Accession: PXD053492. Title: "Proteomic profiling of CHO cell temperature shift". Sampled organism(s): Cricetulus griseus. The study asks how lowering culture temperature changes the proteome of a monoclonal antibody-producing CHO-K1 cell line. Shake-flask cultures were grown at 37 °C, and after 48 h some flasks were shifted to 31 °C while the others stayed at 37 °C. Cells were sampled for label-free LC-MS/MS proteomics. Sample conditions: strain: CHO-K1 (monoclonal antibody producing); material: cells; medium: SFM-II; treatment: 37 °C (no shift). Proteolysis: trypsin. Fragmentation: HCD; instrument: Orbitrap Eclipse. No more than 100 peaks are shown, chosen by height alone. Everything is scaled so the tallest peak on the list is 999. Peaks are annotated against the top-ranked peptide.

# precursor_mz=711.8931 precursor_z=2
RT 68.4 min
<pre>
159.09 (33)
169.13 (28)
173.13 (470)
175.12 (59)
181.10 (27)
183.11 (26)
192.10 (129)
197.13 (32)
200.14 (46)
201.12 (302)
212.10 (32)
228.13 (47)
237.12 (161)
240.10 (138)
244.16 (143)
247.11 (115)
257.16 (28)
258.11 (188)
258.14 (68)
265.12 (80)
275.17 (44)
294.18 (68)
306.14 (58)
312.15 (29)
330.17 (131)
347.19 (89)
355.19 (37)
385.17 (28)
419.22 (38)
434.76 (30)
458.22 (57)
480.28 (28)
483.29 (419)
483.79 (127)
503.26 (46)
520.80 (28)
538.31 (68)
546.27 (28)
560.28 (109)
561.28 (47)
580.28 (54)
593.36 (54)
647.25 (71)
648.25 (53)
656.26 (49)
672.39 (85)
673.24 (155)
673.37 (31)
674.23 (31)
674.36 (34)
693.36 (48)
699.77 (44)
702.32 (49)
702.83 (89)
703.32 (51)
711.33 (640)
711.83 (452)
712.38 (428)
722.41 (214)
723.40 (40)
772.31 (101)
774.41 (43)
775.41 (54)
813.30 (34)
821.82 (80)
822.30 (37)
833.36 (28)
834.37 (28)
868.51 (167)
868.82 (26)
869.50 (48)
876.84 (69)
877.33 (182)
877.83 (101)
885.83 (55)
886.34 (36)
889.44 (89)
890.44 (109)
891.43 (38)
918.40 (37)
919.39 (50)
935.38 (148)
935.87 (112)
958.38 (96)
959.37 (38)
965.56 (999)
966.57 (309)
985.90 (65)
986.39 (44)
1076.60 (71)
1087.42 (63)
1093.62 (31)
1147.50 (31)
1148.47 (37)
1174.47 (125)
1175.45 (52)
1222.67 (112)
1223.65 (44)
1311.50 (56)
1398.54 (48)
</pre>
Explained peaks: 244.16 = y(2), 672.39 = y(6), 868.51 = y(8), 434.76 = y(8)++, 965.56 = y(9), 483.29 = y(9)++, 1093.62 = y(10), 1222.67 = y(11), 201.12 = b(2), 330.17 = b(3), 458.22 = b(4), 355.19 = y(3)-H2O, 1076.60 = y(10)-NH3, 538.31 = y(10)-H2O++, 183.11 = b(2)-H2O, 312.15 = b(3)-H2O, 173.13 = a(2), 294.18 = internal PPV, 480.28 = internal PPVSV, 593.36 = internal PPVSVI, 483.79 = y(9)++ iso1, 966.57 = y(9) iso1
Sequences that fit: {"TVEQPPVSVIEPK": 0.99}
Modifications: none
Molecular formula: C64H107N15O21
Precursor error: -3.5 ppm
Explained intensity: 37%
Cleavages seen: 6 of 12
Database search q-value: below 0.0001
Order not fixed by the main ion series: T1-V2, P6-V7, S8-E11, P12-K13